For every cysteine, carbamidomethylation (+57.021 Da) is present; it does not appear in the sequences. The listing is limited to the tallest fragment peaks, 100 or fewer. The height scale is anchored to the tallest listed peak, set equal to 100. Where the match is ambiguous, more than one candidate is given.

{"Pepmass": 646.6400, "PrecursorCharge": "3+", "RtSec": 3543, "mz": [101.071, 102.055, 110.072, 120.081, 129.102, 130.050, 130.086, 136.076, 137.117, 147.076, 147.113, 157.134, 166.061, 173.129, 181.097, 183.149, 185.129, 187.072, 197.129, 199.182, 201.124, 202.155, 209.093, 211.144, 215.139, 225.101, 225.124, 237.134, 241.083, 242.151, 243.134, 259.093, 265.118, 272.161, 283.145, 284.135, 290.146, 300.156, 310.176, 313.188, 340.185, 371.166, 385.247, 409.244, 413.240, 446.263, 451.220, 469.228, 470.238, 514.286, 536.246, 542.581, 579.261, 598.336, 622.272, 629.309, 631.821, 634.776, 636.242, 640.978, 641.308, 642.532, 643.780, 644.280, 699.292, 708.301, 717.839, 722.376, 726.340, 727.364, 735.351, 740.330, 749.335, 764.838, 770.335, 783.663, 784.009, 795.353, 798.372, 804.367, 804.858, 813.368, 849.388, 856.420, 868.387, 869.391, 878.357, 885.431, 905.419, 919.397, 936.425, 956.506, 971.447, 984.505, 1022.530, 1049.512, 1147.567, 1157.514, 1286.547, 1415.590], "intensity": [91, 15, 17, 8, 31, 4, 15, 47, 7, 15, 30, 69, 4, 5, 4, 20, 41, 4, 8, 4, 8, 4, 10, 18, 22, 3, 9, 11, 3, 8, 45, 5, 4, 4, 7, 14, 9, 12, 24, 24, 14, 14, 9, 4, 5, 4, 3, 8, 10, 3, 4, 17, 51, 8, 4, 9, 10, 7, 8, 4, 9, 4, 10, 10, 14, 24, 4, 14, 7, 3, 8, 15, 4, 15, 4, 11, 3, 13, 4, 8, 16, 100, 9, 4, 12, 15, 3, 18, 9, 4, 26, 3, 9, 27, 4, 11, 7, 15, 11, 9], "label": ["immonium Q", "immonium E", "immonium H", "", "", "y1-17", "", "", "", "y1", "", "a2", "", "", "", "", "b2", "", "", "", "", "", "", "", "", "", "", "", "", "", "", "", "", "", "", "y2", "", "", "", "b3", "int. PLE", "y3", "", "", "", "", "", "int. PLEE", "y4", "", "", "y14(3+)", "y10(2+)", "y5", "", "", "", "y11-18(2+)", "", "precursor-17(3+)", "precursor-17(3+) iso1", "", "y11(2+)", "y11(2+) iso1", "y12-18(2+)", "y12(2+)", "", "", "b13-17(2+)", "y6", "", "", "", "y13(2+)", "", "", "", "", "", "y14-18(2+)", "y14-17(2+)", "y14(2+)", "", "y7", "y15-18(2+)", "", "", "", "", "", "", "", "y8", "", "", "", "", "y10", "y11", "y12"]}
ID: ALQPLEEGEDEEKVSHQ, probability 99%
Modifications: none | Precursor error: -1.7 ppm | Backbone bonds with an ion: 14 of 16 | Protein's organism: Homo sapiens

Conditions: In terms of species, the sample is from Homo sapiens. Fragmentation: HCD.